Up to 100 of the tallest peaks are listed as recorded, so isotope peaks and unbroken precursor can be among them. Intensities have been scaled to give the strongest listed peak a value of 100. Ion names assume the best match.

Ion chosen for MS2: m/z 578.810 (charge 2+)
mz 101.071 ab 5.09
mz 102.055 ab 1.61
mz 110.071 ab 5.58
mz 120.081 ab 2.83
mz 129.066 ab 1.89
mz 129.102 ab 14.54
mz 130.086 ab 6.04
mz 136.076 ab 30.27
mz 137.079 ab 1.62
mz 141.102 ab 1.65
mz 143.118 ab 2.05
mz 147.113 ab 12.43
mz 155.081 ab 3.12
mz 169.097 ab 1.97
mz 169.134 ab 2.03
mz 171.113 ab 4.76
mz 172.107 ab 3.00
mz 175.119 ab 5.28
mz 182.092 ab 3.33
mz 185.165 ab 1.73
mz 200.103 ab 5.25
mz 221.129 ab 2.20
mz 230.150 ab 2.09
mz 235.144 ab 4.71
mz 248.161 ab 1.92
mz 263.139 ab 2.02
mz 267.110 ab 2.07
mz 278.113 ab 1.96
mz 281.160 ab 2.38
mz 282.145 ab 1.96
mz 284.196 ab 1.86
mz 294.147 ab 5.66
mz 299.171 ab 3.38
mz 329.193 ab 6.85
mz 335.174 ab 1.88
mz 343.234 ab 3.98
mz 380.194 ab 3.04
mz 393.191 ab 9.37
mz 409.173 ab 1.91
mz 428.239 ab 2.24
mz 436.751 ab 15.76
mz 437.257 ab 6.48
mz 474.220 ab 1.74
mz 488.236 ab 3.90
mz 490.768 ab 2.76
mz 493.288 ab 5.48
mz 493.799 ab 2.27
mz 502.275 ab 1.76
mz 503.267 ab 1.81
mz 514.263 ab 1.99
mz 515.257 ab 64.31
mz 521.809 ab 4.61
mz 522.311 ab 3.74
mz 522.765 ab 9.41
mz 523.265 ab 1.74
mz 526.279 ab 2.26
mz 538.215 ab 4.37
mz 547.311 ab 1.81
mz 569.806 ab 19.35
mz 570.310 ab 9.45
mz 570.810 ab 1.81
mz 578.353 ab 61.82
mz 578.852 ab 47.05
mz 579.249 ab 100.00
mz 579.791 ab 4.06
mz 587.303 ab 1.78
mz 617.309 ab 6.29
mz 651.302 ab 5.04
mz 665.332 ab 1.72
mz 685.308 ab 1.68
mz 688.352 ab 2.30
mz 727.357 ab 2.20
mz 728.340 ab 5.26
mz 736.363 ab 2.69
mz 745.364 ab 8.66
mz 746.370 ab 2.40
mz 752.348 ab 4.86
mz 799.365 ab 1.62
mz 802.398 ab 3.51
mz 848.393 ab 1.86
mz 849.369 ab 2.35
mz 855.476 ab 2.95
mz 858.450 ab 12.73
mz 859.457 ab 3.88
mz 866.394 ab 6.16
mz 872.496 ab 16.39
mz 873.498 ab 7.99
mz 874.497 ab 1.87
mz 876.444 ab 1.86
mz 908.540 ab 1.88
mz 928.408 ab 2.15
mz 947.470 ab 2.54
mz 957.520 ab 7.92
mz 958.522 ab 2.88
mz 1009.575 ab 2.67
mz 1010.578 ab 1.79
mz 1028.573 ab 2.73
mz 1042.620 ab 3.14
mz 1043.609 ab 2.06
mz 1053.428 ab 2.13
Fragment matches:
147.113,y1
343.234,y3
503.267,y4
617.309,y5
745.364,y6
858.450,y7
957.520,y8
200.103,b2
299.171,b3
129.102,y1-H2O
130.086,y1-NH3
728.340,y6-NH3
182.092,b2-H2O
281.160,b3-H2O
282.145,b3-NH3
101.071,a1
172.107,a2
569.806,precursor-H2O²⁺
284.196,AVL internal
570.310,precursor-H2O²⁺ M+1
570.810,precursor-H2O²⁺ M+2
746.370,y6 M+1
859.457,y7 M+1
958.522,y8 M+1
Call: QAVLQNC[Carbamidomethyl]PVK
Assignment confidence: firm
Modified residues: carbamidomethylation on C7
Molecular formula: C49H85N15O15S
Calculated monoisotopic mass: 1155.6070 Da
Explained intensity: 21%
Observed mass: 1155.605 Da
Order not fixed by the main ion series: Q1-A2, P8-V9
Probable co-eluting peptide: AGYNTIEDM[Oxidation]K, charge 2, m/z 579.26; its peaks: b2 129.066, y2 294.147, y3 409.173, y4 538.215, y5 651.302, y6 752.348, y7 866.394

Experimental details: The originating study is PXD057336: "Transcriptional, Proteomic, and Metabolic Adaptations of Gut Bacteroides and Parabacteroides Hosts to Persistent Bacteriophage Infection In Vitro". Protein cleavage by trypsin. Spectra from Orbitrap Exploris 480, fragmentation method HCD.